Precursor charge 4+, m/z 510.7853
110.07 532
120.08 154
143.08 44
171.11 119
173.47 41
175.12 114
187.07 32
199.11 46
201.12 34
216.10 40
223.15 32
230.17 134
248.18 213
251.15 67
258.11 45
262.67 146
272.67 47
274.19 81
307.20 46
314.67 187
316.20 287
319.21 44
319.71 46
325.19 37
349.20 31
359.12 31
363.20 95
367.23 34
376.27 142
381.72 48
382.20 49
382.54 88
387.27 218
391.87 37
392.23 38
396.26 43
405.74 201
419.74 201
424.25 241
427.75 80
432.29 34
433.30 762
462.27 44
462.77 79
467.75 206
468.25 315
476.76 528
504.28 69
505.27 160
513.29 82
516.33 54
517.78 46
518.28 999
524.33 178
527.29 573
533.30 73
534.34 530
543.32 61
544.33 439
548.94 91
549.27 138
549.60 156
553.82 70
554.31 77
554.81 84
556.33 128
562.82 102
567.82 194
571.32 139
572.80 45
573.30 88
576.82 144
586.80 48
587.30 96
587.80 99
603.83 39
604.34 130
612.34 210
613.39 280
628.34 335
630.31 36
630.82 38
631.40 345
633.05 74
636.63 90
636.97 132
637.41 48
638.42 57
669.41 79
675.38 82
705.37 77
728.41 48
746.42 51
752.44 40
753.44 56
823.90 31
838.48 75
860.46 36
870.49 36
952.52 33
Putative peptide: [TMT6plex]-GHFGPLNTVAADPTGK[TMT6plex] (0.99)
Monoisotopic mass: 2039.1206 Da; Explained intensity: 61%; Cleavages seen: 14 of 15; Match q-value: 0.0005; From protein: Eukaryotic translation initiation factor 3 subunit I (TIF34, G0S9H3); Organism: Chaetomium thermophilum; Measured neutral mass: 2039.112 Da; Stretches of unproven order: G1-H2
Explained peaks:
110.07 → imm(H)
120.08 → imm(F)
143.08 → int. AA
171.11 → int. VA
187.07 → int. AD
199.11 → int. PT
201.12 → int. TV
216.10 → int. NT
230.17 → tag ion
258.11 → int. AAD
307.20 → y4-H2O(2+)
314.67 → b4(2+)
316.20 → y4(2+)
325.19 → int. PLN
363.20 → b5(2+)
376.27 → y1
396.26 → a2
419.74 → b6(2+)
424.25 → b2
433.30 → y2
468.25 → b7-NH3(2+)
476.76 → b7(2+)
516.33 → y3-H2O
518.28 → b8-H2O(2+)
527.29 → b8(2+)
534.34 → y3
543.32 → a3
567.82 → b9-H2O(2+)
571.32 → b3
576.82 → b9(2+)
603.83 → b10-NH3(2+)
612.34 → b10(2+)
613.39 → y4-H2O
628.34 → b4
631.40 → y4
705.37 → b12(2+)
728.41 → y5-H2O
746.42 → y5
838.48 → b6
870.49 → y7-H2O
952.52 → b7

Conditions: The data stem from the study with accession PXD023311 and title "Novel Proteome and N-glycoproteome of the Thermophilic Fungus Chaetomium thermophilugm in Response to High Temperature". The sample analysed here came from Thermochaetoides thermophila. Sample conditions: strain: CGMCC 3.17990; material: mycelium; medium: CCM medium; time: 3 days growth; temperature: 30, 50 and 55 °C mixed in one TMT set; fraction: 11. Enzymatic digestion was performed using trypsin. Fragmentation: HCD; instrument: Q Exactive Plus.